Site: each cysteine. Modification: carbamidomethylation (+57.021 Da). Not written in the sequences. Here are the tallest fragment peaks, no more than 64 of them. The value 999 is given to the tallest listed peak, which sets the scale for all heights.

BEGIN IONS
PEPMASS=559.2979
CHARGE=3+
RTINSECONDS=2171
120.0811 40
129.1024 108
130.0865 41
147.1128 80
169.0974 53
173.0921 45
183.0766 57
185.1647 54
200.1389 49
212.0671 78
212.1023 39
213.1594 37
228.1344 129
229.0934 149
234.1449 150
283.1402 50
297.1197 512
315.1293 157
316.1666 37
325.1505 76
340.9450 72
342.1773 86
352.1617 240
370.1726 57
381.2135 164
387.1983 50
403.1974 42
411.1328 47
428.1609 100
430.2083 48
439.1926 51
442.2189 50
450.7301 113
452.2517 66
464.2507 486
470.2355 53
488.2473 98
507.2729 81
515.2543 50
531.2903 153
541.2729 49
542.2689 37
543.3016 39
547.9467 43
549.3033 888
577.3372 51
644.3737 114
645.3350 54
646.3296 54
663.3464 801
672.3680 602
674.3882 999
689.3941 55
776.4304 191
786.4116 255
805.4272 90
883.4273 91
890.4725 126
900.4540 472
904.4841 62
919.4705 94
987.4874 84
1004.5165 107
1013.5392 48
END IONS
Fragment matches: {"y1 +K": 147.1128, "y2 +S": 234.1449, "y3 +F": 381.2135, "y4 +A": 452.2517, "y5 +P": 549.3033, "y6 +N": 663.3464, "y7 +L": 776.4304, "y8 +N": 890.4725, "y9 +N": 1004.5165, "b3 +RTE": 387.1983, "b4 +T": 488.2473, "b6 +AI": 672.3680, "b7 +N": 786.4116, "b8 +N": 900.4540, "b8 2+": 450.7301, "b9 +L": 1013.5392, "b9 2+": 507.2729, "y1-H2O": 129.1024, "y1-NH3": 130.0865, "y5-H2O": 531.2903, "y9-NH3": 987.4874, "b3-NH3": 370.1726, "b4-H2O": 470.2355, "b5-H2O": 541.2729, "b8-NH3": 883.4273, "b8-NH3 2+": 442.2189, "a6": 644.3737, "PA internal": 169.0974, "TA internal": 173.0921, "IN-CO internal": 200.1389, "NP internal": 212.1023, "IN internal": 228.1344, "NN internal": 229.0934, "NPA internal": 283.1402, "PAF internal": 316.1666, "INN internal": 342.1773, "PAFS internal": 403.1974, "NPAF internal": 430.2083, "imm F": 120.0811}
Best hit: RTETAINNLNPAFSK
Confidence: almost certain
Other candidates: none close
Intensity explained: 62%
Protein match: Copine-2 (CPNE2, Q96FN4)
Species: Homo sapiens
Neutral mass: 1674.872 Da
Stretches of unproven order: R1-E3, A5-I6

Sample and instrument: The sample derives from Homo sapiens. MS/MS fragmentation: HCD.